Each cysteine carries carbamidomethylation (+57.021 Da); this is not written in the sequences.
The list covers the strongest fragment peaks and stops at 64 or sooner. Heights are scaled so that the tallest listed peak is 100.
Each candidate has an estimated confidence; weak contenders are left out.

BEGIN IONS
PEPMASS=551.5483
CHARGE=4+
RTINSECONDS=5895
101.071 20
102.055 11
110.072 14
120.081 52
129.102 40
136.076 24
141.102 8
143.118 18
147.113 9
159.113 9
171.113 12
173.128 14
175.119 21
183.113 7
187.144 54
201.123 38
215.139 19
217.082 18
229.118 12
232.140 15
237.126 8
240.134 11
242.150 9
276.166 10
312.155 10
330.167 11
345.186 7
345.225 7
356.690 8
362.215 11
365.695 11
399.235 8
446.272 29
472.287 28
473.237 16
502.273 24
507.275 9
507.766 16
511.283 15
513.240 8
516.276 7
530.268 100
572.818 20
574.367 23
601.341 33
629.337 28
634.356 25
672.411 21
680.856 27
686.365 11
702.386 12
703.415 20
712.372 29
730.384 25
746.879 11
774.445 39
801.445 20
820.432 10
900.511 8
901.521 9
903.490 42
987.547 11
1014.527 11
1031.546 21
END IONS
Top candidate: RSTQGVTLTDLQEAEKTIGR 99%
Matched intensity: 69%
Annotated peaks:
| m/z | ion |
|---|---|
| 175.119 | y1 +R |
| 232.140 | y2 +G |
| 345.225 | y3 +I |
| 446.272 | y4 +T |
| 574.367 | y5 +K |
| 703.415 | y6 +E |
| 774.445 | y7 +A |
| 903.490 | y8 +E |
| 1031.546 | y9 +Q |
| 516.276 | y9^2+ |
| 572.818 | y10^2+ +L |
| 680.856 | y12^2+ +TD |
| 345.186 | b3 +RST |
| 237.126 | b4^2+ +Q |
| 530.268 | b5 +G |
| 629.337 | b6 +V |
| 730.384 | b7 +T |
| 365.695 | b7^2+ |
| 1014.527 | y9-NH3 |
| 507.275 | y9-H2O^2+ |
| 507.766 | y9-NH3^2+ |
| 513.240 | b5-NH3 |
| 712.372 | b7-H2O |
| 356.690 | b7-H2O^2+ |
| 502.273 | a5 |
| 601.341 | a6 |
| 702.386 | a7 |
| 143.118 | internal IG-CO |
| 171.113 | internal IG |
| 173.128 | internal VT-CO |
| 183.113 | internal VT-H2O |
| 187.144 | internal TL-CO |
| 201.123 | internal VT |
| 215.139 | internal TL |
| 217.082 | internal TD |
| 229.118 | internal DL |
| 242.150 | internal LQ |
| 312.155 | internal LTD-H2O |
| 330.167 | internal LTD |
| 101.071 | imm(Q) |
| 102.055 | imm(E) |

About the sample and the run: The sample originates from Homo sapiens. Conditions of this sample: material: peripheral blood mononuclear cells; treatment: untreated control; extract: nuclear proteins; method: Q Exactive LC-MS/MS. The enzyme used for digestion was trypsin. Peptide fragmentation: HCD.